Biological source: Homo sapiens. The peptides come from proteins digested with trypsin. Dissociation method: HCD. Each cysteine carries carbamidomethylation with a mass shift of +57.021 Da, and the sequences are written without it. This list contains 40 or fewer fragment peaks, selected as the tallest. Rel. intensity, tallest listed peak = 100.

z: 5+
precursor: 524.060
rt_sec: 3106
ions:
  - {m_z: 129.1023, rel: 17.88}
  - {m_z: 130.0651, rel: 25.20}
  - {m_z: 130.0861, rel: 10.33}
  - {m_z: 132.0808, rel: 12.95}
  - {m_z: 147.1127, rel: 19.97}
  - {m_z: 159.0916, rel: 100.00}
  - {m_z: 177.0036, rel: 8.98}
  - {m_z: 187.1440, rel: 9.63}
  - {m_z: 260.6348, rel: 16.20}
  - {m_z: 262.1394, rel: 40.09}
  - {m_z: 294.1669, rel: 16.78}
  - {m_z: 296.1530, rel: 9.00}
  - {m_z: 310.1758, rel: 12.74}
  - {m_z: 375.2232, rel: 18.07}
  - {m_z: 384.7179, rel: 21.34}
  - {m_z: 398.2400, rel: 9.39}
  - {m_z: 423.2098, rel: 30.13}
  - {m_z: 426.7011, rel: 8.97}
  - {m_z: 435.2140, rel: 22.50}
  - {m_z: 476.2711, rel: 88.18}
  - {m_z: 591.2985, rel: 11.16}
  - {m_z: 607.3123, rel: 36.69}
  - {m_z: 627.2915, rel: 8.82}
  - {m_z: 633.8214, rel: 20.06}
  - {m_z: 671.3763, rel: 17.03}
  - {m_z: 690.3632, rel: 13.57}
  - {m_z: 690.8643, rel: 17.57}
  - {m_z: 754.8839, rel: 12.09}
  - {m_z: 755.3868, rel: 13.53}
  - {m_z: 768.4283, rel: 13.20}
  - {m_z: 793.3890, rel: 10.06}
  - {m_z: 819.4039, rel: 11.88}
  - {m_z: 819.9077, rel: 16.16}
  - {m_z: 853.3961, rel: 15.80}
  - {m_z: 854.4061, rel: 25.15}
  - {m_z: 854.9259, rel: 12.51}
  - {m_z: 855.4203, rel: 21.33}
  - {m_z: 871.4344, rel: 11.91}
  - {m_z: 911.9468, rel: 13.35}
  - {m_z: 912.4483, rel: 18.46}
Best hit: RHEPAFDKWVIEEANWMTLDK via the M+1 peak
Match confidence: 90%
Formula: C119H175N31O34S
Cleavages seen: 16 of 20
Protein's organism: Homo sapiens
Precursor neutral mass: 2615.264 Da (M+1 peak)
Order taken from the database: R1-H2, F6-D7, K8-V10
Peak assignments: 129.1023 y1-H2O; 130.0861 y1-NH3; 147.1127 y1; 159.0916 W immonium; 260.6348 b4++; 262.1394 y2; 294.1669 b2; 296.1530 b5++; 375.2232 y3; 423.2098 b3; 476.2711 y4; 591.2985 b5; 607.3123 y5; 633.8214 b10++; 690.3632 b11++; 690.8643 b11++ isotope; 754.8839 b12++; 755.3868 b12++ isotope; 793.3890 y6; 819.4039 b13++; 819.9077 b13++ isotope; 853.3961 b7; 854.4061 b7 isotope; 854.9259 b14++; 855.4203 b14++ isotope; 911.9468 b15++; 912.4483 b15++ isotope